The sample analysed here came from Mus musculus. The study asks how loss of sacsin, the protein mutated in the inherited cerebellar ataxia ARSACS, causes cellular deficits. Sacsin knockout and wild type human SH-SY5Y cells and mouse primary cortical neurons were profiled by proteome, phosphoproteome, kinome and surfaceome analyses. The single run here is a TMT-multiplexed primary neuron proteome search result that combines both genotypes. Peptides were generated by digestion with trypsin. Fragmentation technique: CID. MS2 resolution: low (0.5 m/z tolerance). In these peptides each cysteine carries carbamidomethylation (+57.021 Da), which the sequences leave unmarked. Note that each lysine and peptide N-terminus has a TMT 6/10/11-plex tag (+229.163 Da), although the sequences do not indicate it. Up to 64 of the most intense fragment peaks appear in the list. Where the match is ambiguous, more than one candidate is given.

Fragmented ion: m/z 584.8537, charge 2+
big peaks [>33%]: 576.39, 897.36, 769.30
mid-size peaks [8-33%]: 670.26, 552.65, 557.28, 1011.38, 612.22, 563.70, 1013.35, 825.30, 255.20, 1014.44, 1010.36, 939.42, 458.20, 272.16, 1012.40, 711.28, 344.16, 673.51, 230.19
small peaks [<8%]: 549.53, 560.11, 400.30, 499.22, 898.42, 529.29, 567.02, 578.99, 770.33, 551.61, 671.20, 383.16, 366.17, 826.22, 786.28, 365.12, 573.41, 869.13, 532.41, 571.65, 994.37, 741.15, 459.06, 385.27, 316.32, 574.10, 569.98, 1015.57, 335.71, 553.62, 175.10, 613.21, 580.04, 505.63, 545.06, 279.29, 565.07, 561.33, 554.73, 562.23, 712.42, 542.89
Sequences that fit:
1. NNVLVQPR, 99%
Calculated monoisotopic mass: 1167.6927 Da
Error: +0.1 ppm
Bonds covered: 7 of 7
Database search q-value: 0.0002
Protein match: Small G protein signaling modulator 1 (Sgsm1, Q8BPQ7)
Organism: Mus musculus
Assigned peaks:
175.10: y1+
272.16: y2+
344.16: b1+
383.16: y3-NH3+
458.20: b2+
459.06: b2+ iso1
499.22: y4+
529.29: a3+
557.28: b3+
612.22: y5+
613.21: y5+ iso1
670.26: b4+
671.20: b4+ iso1
711.28: y6+
712.42: y6+ iso1
769.30: b5+
770.33: b5+ iso1
825.30: y7+
826.22: y7+ iso1
897.36: b6+
898.42: b6+ iso1
994.37: b7+